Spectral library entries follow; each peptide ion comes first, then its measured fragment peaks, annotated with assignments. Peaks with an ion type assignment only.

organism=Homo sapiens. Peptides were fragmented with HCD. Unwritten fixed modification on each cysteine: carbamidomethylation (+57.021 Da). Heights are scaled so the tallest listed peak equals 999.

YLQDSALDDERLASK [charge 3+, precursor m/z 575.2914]
101.072; 166 Q immonium
102.056; 131 E immonium
129.103; 333 y1-H2O
130.087; 146 y1-NH3
136.076; 999 Y immonium
141.067; 22 int. SA-H2O
147.113; 280 y1
159.077; 53 int. SA
201.124; 29 y4-NH3 2+
234.145; 98 y2
242.150; 52 int. LQ
244.093; 53 int. QD
249.161; 708 a2
277.155; 126 b2
352.208; 64 y6 2+
467.236; 53 y8 2+
523.779; 105 y9 2+
559.292; 84 y10 2+
602.814; 225 y11 2+
660.328; 279 y12 2+
703.408; 69 y6
715.353; 221 y13-H2O 2+
715.845; 480 y13-NH3 2+
724.358; 258 y13 2+
780.905; 113 y14 2+
818.433; 83 y7
933.461; 115 y8
1046.543; 67 y9
Certainty: near certain

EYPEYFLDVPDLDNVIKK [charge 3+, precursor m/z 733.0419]
120.081; 194 F immonium
129.102; 249 y1-H2O
130.086; 94 y1-NH3
136.076; 460 Y immonium
147.113; 159 y1
199.108; 267 int. PE-CO
201.124; 59 int. LD-CO
213.087; 222 int. PD
227.102; 659 int. PE
229.118; 111 int. LD
265.118; 928 a2
275.207; 159 y2
283.144; 117 int. YF-CO
293.113; 165 b2
311.138; 156 int. YF
344.143; 64 int. DLD
372.153; 64 b3-H2O
376.186; 213 int. FLD
388.290; 79 y3
390.165; 399 b3
441.198; 131 int. PDLD
501.194; 69 b4-H2O
521.300; 639 y9 2+
537.234; 229 int. PEYF
539.248; 135 int. YFLD
555.238; 68 int. PDLDN
601.402; 140 y5
650.316; 110 int. PEYFL
654.307; 202 int. PDLDNV
716.432; 125 y6
765.345; 582 int. PEYFLD
829.512; 193 y7
1041.593; 999 y9
1140.667; 115 y10
1255.684; 150 y11
1368.773; 85 y12
Certainty: near certain